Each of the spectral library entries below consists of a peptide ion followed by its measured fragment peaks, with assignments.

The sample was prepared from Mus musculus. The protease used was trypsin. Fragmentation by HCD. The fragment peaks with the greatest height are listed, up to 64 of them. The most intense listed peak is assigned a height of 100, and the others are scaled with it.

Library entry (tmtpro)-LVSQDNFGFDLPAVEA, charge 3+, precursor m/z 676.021
120.081 100 immonium F
136.076 8
141.102 21 PA-CO internal
155.082 11
169.097 42 PA internal
177.102 6 FG-CO internal
201.087 95 y2-H2O
201.123 12 DL-CO internal
205.097 4 FG internal
216.098 6 SQ internal
219.098 11 y2
229.118 16 DL internal
230.077 5 DN internal
240.171 5
247.111 65
263.103 6 FD internal
268.166 16 PAV internal
305.215 6 tag ion
314.098 4
318.166 4 y3
320.124 11 GFD internal
331.125 6 SQD internal
356.266 11
390.304 6 a1
397.208 14 DLPA internal
418.299 40 b1
445.169 4 SQDN internal
451.321 13
467.193 8 FGFD internal
468.278 11
481.268 7
486.257 13 y5
517.368 85 b2
546.290 6
554.802 37
574.799 10
583.314 7
586.389 9 b3-H2O
604.399 22 b3
615.346 7
626.395 8
696.841 5
697.342 5
705.356 4
705.850 17
714.447 7 b4-H2O
732.458 25 b4
744.389 21
762.393 4
843.459 7
847.485 32 b5
944.508 4 b6-NH3
958.485 64
961.528 46 b6
1077.561 9
1105.554 22
1108.597 11 b7
1148.591 8 b8-NH3
1165.617 9 b8
1410.693 5 b10-NH3
1427.717 16 b10
1428.720 17 b10+i
1540.803 8 b11
1541.801 10 b11+i
Confidence in the match: confident, 99%

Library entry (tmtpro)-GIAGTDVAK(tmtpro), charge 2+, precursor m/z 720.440
136.076 13
175.119 12
179.170 6
230.170 23
232.177 10
255.145 13
272.172 14
273.175 14
290.171 6
305.214 20 tag ion
362.235 16 b1
376.252 7
376.288 12
392.247 6
404.283 35
451.320 24 y1
463.284 8
475.320 21 b2
522.358 15 y2
536.319 9
546.357 14 b3
548.373 6
564.314 24
572.362 10
573.363 11
603.380 9 b4
621.426 17 y3
633.390 20
635.387 13
663.382 25
692.428 27
698.402 10
702.411 9
711.410 14
736.454 7 y4
819.452 37 b6
864.456 8
867.463 9
868.405 6
868.469 12
877.472 6
890.526 6 a7
894.520 19 y6
918.521 22 b7
965.558 21 y7
989.558 20 b8
1027.521 6
1047.572 7
1048.578 14
1067.583 7
1068.585 9
1135.670 6
1150.645 6
1261.668 9
1265.675 5
1266.680 6
1276.679 6
1277.674 37
1278.676 100
1281.687 37
1282.693 67
1283.695 82
1306.680 6
1312.694 5
Confidence in the match: confident, 99%

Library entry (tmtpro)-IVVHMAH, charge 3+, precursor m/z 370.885
120.081 41
148.087 2
153.147 6
154.150 10
154.159 3
155.162 4
156.077 81 y1
157.169 3
158.093 2
160.164 5
166.061 5
171.149 3
175.119 12
181.109 3
193.109 15
195.655 8
209.103 9 y2-H2O
220.108 2
225.107 3
227.114 40 y2
230.170 2
232.140 3
237.135 13 VH internal
241.112 3 HM-CO internal
248.110 22 y4^2
267.145 2
269.107 28 HM internal
297.645 4 y5^2
304.231 3
305.214 23 tag ion
312.178 7
322.133 26
322.240 4
323.225 6
336.203 7 VVH internal
340.144 14 y3-H2O
349.241 11
351.257 3
358.155 24 y3
364.252 2
365.264 3
366.267 6
368.139 5
368.175 10 VHM internal
377.251 4 b4^2
390.304 26 a1
401.272 3
417.295 5
418.299 100 b1
434.258 14
439.212 4 VHMA internal
457.219 2
459.247 11
489.373 6 a2
495.214 18 y4
505.295 10
516.363 4
517.368 55 b2
538.281 4
588.441 3 a3
594.281 6 y5
606.314 2
616.436 23 b3
693.349 4 y6
Confidence in the match: confident, 99%

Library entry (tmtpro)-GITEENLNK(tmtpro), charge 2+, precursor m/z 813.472
162.869 4
175.119 14
230.170 14
232.177 8
233.180 12
246.156 38
305.214 18 tag ion
361.183 6
362.236 15 b1
388.288 8
404.283 16
406.262 4
447.325 8 a2
451.320 27 y1
475.321 15 b2
543.810 6
564.330 4
565.363 21 y2
576.367 8 b3
651.362 3
678.448 10 y3
705.411 14 b4
749.357 13
764.448 4
772.404 4
773.410 5
781.462 6
790.962 3
792.490 16 y4
804.383 5
804.466 13 prec-H2O^2
804.959 24 prec-NH3^2
834.453 19 b5
921.535 11 y5
948.495 20 b6
962.470 4
1050.577 9 y6
1061.580 19 b7
1072.485 7
1120.541 3
1151.622 17 y7
1175.624 19 b8
1176.608 7
1193.636 7
1220.518 4
1230.560 4
1264.705 4 y8
1321.729 10
1380.624 13
1393.770 7
1396.775 8
1447.786 11
1448.778 15
1450.788 6
1453.807 4
1463.811 8
1464.641 8
1464.803 47
1465.644 22
1465.802 100
1468.653 9
1468.810 30
1470.662 10
1470.818 27
Confidence in the match: confident, 99%

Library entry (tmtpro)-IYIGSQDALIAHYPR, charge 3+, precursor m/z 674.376
120.081 24
136.076 17 immonium Y
159.092 8
175.119 13 y1
183.149 8
230.170 7
244.093 7 QD internal
272.172 31 y2
305.215 11 tag ion
321.209 9
331.124 6 SQD internal
378.710 8 y6^2
388.146 8 GSQD internal
404.224 5
411.256 100
418.299 32 b1
419.260 6
433.273 27
435.235 11 y3
451.320 13
452.284 6
501.231 5
523.778 7
541.296 6
546.358 30
548.373 16
563.383 15
572.294 16 y4
580.360 5
581.362 52 b2
603.396 6
615.379 8
632.336 6
643.331 54 y5
646.419 21
652.363 6
657.289 10
694.445 34 b3
702.358 12
732.460 8
733.461 12 b4-H2O
739.399 7
749.415 5
751.468 25 b4
756.414 35 y6
758.509 7
780.457 10
820.353 6
820.487 7 b5-H2O
831.526 11
832.530 15
838.501 14 b5
869.496 22 y7
897.499 5
907.394 10
935.378 5
940.534 17 y8
1008.443 8
1055.563 25 y9
1081.584 12 b7
1095.476 7
1152.626 11 b8
1265.709 10 b9
1327.680 10 y12
Confidence in the match: confident, 99%